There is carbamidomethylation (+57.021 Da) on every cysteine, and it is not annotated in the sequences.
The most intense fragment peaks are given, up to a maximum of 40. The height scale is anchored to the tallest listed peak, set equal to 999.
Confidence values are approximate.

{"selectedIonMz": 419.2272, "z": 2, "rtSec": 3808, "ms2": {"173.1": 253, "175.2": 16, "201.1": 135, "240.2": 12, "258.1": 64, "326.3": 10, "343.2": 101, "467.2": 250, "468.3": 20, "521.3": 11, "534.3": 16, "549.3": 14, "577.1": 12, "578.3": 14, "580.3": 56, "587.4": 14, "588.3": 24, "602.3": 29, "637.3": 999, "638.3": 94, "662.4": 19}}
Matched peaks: 637.3 [y5] | 173.1 [a2] | 467.2 [y3] | 201.1 [b2] | 343.2 [a4] | 638.3 [y5 isotope] | 258.1 [b3] | 580.3 [y4] | 468.3 [y3 isotope] | 534.3 [b5]
Match: SLGLYER
How sure: 99%
Modified residues: none
Elemental formula: C37H60N10O12
Monoisotopic mass: 836.4392 Da
Explained intensity: 92%
Cleavages seen: 4 of 6
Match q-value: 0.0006
Protein match: Uncharacterized protein (B9G79_03775, A0A1Z3N5J8)
Protein positions: 205-211
Taxon: Bdellovibrio bacteriovorus
Order not fixed by the main ion series: S1-L2, E6-R7

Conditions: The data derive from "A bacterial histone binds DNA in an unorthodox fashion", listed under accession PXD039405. Experimental condition: organism: Bdellovibrio bacteriovorus; material: cells; extract: sucrose gradient top fraction (soluble cytosolic proteins); method: LTQ Orbitrap Velos, CID, 120 min stepped gradient. Proteolytic enzyme: trypsin. The spectra were recorded with CID fragmentation. The fragment scans are low resolution (about ±0.5 m/z).